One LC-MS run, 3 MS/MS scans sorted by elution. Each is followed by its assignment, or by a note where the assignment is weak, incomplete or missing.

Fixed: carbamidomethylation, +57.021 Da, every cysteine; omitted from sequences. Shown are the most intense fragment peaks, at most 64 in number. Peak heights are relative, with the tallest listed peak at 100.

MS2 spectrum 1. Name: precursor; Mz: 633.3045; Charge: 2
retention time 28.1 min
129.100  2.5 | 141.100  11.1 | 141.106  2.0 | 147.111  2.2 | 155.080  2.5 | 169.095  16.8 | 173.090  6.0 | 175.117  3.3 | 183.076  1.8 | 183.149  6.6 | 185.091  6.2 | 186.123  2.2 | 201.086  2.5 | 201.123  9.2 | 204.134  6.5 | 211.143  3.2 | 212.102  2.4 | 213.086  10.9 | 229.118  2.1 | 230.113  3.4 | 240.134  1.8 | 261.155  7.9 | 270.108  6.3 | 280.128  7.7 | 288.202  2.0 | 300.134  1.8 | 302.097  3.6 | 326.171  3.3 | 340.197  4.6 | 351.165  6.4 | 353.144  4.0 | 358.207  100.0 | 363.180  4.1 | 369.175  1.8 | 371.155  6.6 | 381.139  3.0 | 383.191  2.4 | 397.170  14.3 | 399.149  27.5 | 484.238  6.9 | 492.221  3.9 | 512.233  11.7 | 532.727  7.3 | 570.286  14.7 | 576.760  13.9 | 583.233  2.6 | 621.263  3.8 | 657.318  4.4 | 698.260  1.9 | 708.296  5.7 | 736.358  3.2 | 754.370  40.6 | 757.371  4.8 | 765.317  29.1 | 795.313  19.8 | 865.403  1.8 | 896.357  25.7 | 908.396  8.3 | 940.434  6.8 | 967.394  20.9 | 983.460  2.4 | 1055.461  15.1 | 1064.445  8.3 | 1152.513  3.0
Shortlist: {"LPN[+0.9840]GEPSPDPGGK": "99%"}
Residues the ladder does not order: P8-D9
Assignments:
- 129.100: y1-H2O
- 147.111: y1
- 155.080: int PG
- 183.149: a2
- 185.091: int PS
- 186.123: y2-H2O
- 204.134: y2
- 211.143: b2
- 212.102: int PGG
- 213.086: int PN[+0.9840]
- 261.155: y3
- 270.108: int PN[+0.9840]G
- 302.097: int N[+0.9840]GE
- 326.171: b3
- 340.197: y4-H2O
- 358.207: y4
- 369.175: y8-NH3++
- 371.155: int GEPS
- 383.191: b4
- 397.170: int PSPD
- 399.149: int PN[+0.9840]GE
- 484.238: a5
- 512.233: b5
- 570.286: y6
- 576.760: y12++
- 583.233: int PN[+0.9840]GEPS
- 657.318: y7
- 736.358: y8-H2O
- 754.370: y8
- 865.403: y9-H2O
- 908.396: b9
- 940.434: y10
- 1055.461: y11
- 1152.513: y12

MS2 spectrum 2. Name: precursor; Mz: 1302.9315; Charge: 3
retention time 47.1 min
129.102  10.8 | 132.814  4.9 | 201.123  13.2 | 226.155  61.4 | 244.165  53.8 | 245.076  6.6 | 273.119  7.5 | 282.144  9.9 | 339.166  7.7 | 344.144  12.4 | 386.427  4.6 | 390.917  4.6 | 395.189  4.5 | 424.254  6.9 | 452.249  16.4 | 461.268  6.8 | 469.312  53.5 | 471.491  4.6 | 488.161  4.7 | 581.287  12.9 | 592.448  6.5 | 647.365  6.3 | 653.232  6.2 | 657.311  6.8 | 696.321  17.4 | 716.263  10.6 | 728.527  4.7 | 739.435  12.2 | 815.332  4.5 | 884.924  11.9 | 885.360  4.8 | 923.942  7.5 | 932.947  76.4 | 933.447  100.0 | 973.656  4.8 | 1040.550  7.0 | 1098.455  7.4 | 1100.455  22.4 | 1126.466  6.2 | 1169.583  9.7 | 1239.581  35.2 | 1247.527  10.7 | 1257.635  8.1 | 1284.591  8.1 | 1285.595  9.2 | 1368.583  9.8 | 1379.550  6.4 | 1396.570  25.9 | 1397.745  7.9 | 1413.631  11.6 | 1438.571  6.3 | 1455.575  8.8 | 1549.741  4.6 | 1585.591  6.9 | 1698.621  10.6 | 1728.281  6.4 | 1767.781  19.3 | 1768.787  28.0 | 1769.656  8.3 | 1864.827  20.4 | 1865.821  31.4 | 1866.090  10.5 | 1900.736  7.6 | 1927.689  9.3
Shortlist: {"DLDENEVERPEEENASAN[+0.9840]PPSGIEDETAENGVPKPK": "35%", "DLDENEVERPEEENASANPPSGIEDETAENGVPKPK as its M+1 isotope": "15%", "anything else": "50%"}
Deamidation and a 13C precursor both add about 1 Da.
Assignments, assuming the first:
- 129.102: y1-H2O
- 201.123: a2
- 244.165: y2
- 344.144: b3
- 469.312: y4
- 716.263: b6
- 739.435: y7
- 815.332: b7
- 885.360: b15++
- 923.942: y18-H2O++
- 932.947: y18++
- 933.447: y18++ M+1
- 1040.550: y10
- 1100.455: b9
- 1169.583: y11
- 1247.527: b23++
- 1438.571: b12-NH3

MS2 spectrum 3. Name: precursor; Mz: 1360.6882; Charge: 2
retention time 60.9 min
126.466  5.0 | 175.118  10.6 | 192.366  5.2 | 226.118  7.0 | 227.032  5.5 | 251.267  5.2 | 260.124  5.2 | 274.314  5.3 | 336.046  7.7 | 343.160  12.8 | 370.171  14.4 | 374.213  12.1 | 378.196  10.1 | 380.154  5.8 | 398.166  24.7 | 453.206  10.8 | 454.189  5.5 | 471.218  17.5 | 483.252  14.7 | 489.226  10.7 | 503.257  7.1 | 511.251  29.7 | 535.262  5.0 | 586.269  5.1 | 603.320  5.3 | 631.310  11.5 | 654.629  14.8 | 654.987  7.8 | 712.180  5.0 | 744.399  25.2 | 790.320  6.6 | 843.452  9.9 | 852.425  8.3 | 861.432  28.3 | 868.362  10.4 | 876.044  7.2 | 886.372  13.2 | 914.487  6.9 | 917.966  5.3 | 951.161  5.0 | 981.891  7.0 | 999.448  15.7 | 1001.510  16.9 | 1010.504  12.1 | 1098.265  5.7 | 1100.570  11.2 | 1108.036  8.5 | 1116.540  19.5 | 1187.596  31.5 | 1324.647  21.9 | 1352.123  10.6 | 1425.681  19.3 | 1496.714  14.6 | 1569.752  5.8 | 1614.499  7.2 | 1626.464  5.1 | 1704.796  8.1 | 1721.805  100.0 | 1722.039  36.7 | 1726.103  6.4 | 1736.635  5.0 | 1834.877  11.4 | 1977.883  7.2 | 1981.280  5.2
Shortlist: {"TGTTQPN[+0.9840]GQIPQATHSVSAVLQEAQR": "65%", "TGTTQPNGQ[+0.9840]IPQATHSVSAVLQEAQR": "20%"}
Same sequence; the site is what is uncertain.
Assignments, assuming the first:
- 175.118: y1
- 260.124: b3
- 343.160: b4-H2O
- 374.213: y3
- 471.218: b5-H2O
- 489.226: b5
- 503.257: y4
- 631.310: y5
- 744.399: y6
- 843.452: y7
- 1001.510: y19-H2O++
- 1100.570: b22-H2O++

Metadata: The sample was prepared from Homo sapiens. Sample conditions: clinical group: histologically normal; time: adult; material: CD8+ T cells; extract: basic reversed-phase peptide fractionation; method: basic reversed-phase fractionation, LTQ Orbitrap Elite; fraction: 13. Proteins were digested with trypsin. Fragmentation technique: HCD.